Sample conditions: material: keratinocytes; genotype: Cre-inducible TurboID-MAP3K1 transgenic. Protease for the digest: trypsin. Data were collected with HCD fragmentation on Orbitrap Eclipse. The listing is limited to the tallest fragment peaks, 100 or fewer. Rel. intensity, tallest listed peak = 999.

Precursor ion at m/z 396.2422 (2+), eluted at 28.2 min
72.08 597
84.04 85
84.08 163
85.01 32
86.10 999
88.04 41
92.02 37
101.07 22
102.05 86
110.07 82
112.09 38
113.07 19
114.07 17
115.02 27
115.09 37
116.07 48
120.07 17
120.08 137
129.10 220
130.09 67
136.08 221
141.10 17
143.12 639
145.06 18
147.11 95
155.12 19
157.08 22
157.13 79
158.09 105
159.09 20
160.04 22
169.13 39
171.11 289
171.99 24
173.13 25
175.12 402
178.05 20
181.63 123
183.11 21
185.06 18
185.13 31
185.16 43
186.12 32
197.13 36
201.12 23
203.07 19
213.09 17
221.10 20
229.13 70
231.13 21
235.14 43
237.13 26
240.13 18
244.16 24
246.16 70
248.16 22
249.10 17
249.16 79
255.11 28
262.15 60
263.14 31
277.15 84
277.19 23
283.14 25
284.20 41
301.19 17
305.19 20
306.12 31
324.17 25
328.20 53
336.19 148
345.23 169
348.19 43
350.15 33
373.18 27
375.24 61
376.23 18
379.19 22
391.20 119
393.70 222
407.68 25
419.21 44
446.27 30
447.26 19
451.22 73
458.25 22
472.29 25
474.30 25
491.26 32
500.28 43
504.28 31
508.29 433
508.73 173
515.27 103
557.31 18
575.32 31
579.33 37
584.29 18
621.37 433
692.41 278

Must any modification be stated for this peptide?
No, nothing to report.

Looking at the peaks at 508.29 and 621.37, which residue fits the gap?
Here the gap is 113.08, a match for leucine or isoleucine (L/I) with its residue mass of 113.08.

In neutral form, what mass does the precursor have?
That works out to 790.470 Da: (m/z − 1.00728) × 2.

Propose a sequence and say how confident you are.
#1 VALYVAR [99%]

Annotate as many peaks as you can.
y1 = 175.12, y2 = 246.16, y3 = 345.23, y4 = 508.29, y5 = 621.37, y6 = 692.41, b2 = 171.11, b3 = 284.20, b4 = 447.26, y1-NH3 = 158.09, y2-NH3 = 229.13, y3-NH3 = 328.20, y4-NH3 = 491.26, a2 = 143.12, int AL-CO = 157.13, int AL = 185.13, int YV-CO = 235.14, int LY-CO = 249.16, int YV = 263.14, int LY = 277.15, int ALY = 348.19, Imm-V = 72.08, Imm-L/I = 86.10, Imm-R-NH3 = 112.09, Imm-Y = 136.08

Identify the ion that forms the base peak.
m/z 86.10 represents Imm-L/I, namely the immonium ion of leucine or isoleucine.

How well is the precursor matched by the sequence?
The calculated m/z comes out at 396.2423, for an error of -0.3 ppm.